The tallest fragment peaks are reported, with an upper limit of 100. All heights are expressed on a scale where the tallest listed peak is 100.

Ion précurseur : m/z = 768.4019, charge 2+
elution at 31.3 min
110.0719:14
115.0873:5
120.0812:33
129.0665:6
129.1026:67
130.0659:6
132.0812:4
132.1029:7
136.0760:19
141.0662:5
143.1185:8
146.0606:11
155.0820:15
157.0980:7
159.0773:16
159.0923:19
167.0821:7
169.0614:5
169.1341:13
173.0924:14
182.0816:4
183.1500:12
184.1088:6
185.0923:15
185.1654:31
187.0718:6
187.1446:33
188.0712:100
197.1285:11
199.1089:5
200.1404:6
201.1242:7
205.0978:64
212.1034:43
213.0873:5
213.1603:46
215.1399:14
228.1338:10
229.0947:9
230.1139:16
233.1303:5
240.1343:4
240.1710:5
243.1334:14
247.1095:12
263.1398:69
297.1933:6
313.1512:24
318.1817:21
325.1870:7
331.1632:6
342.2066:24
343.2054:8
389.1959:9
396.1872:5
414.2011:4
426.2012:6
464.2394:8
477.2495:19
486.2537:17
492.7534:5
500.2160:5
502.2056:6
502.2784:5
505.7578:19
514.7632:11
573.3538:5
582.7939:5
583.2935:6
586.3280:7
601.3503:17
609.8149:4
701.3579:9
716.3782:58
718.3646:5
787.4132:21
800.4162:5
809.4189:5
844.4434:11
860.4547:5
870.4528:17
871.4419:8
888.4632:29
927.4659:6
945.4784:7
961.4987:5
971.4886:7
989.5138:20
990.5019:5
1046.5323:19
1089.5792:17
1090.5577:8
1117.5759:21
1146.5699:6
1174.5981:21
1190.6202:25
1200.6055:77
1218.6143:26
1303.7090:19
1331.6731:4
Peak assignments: y1 205.0978, y2 318.1817, y12 1303.7090, b3 389.1959, b4 502.2784, b5 601.3503, b6 716.3782, b7 787.4132, b8 888.4632, b9 989.5138, b10 1046.5323, b11 1117.5759, b12 1218.6143, b12++ 609.8149, b8-H2O 870.4528, b8-NH3 871.4419, b9-H2O 971.4886, b9-H2O++ 486.2537, b10-H2O++ 514.7632, b12-H2O 1200.6055, a5 573.3538, a11 1089.5792, a12 1190.6202, internal-TGA-H2O 212.1034, internal-TGA 230.1139, internal-ATTG 331.1632, Imm-W 159.0923
Proposed sequence: TMRLVDATTGATIW - confident
Elemental formula: C67H110N18O21S
Calculated mass: 1534.7814 Da
Error: +5.1 ppm
Matched intensity: 38%
Bonds covered: 12 of 13
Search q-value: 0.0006
Neutral mass: 1534.789 Da

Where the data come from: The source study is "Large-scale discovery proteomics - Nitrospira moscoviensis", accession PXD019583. Derived from Nitrospira moscoviensis. Proteins were proteolysed with chymotrypsin. Instrument of acquisition: Q Exactive.